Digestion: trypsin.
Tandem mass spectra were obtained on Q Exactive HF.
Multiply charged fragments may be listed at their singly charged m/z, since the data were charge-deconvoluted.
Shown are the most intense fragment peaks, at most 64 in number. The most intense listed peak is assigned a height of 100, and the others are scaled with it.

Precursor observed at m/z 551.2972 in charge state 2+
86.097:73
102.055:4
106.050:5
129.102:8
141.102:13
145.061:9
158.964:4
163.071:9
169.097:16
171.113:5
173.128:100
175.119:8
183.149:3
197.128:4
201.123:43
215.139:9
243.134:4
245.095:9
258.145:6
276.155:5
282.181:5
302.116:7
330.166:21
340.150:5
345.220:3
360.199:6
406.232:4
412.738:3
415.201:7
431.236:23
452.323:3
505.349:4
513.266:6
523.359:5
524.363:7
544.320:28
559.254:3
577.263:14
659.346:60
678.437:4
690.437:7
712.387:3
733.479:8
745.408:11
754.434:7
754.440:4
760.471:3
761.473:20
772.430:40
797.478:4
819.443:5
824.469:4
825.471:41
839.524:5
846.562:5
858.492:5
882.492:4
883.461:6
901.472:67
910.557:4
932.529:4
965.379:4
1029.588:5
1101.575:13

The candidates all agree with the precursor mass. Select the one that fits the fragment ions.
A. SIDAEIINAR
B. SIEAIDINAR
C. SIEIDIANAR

Choose C, SIEIDIANAR. In terms of matched b and y ions, the counts are 4 for A, 6 for B and 9 for C.

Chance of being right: 99%
Annotated peaks:
immonium L/I 86.097
immonium E 102.055
a_2 173.128
y_1 175.119
b_2 201.123
internal IE-28 215.139
internal IE 243.134
b_3 330.166
y_3 360.199
y_4 431.236
y_5 544.320
y_6 659.346
y_7 772.430
y_8-18 883.461
y_8 901.472